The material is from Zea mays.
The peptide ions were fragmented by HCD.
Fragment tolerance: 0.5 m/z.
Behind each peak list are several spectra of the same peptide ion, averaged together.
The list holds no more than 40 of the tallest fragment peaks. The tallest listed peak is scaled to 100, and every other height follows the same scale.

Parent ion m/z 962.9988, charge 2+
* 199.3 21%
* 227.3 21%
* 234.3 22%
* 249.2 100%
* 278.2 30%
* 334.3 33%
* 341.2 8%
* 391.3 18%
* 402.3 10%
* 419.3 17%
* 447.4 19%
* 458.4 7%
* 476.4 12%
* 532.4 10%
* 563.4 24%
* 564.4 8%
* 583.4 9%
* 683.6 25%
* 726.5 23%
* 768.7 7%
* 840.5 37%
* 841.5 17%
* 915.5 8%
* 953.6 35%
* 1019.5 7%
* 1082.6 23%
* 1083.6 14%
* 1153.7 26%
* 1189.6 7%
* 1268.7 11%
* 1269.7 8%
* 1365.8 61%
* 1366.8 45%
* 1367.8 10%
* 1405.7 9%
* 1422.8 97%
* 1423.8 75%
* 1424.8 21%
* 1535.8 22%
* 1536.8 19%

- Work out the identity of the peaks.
  y2: 234.3
y4: 476.4
y5: 563.4
y6: 726.5
y7: 840.5
y8: 953.6
y9: 1082.6
y10: 1153.7
y11: 1268.7
y12: 1365.8
y12^2+: 683.6
y13: 1422.8
y14: 1535.8
y14^2+: 768.7
y4-18: 458.4
y13-17: 1405.7
a2: 249.2
a5: 532.4
y5 isotope: 564.4
y7 isotope: 841.5
y9 isotope: 1083.6
y11 isotope: 1269.7
y12 isotope: 1366.8
y13 isotope: 1423.8
y14 isotope: 1536.8

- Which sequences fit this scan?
  YLLLGPDAELNYSEISK
Assignment confidence: almost certain

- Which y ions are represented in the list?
  y2, y4, y5, y6, y7, y8, y9, y10, y11, y12, y13 and y14.